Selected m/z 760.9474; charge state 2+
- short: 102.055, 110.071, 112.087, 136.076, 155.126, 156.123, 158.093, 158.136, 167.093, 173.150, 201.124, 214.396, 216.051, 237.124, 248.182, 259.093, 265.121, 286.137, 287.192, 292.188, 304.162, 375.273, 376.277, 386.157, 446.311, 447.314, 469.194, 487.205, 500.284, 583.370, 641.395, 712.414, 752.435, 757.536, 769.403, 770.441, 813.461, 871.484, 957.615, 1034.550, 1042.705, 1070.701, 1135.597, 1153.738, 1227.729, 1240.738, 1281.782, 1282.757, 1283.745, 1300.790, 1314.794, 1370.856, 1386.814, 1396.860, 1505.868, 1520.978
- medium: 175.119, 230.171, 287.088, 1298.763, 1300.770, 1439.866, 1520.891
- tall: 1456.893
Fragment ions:
ion	m/z
y1+ +R	175.12
y2+ +E	304.16
b1+ +(+229.16)-G	287.19
b3+ +LK(+229.16)	757.54
b5+ +AE	957.62
b6+ +L	1070.70
y1-NH3+	158.09
y4-CH4SO+	500.28
b7-CH4SO+	1153.74
a6+	1042.71
precursor-NH3++	752.44
precursor+	1520.89
immonium E	102.06
immonium R-NH3	112.09
intact tag	230.17
Likeliest peptide: (+229.16)-GLK(+229.16)AELM(+15.99)ER (probable)
Modifications: a TMT 6/10/11-plex tag on the N-terminus, a TMT 6/10/11-plex tag on K3 and oxidation on M7
Backbone bonds with an ion: 6 of 8
Source protein: Heterogeneous nuclear ribonucleoprotein U (HNRNPU, Q00839)
Residues: 29-37
Measured neutral mass: 1519.880 Da
Order taken from the database: L2-K3, A4-E5

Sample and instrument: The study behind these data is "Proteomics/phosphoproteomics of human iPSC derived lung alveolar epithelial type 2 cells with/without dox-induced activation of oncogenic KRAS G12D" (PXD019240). Species sampled: Homo sapiens. Sample details: strain: iPSC line with NKX2-1 GFP and SFTPC tdTomato reporters; material: iPSC-derived alveolar epithelial type 2 cells; genotype: doxycycline-inducible KRAS G12D in AAVS1; extract: whole proteome; tmt mix: doxycycline vs vehicle. The enzyme used for digestion was trypsin. Tandem mass spectra were obtained on Q Exactive HF-X. Processing: isotope clusters collapsed and converted to charge 1; other peaks left as measured.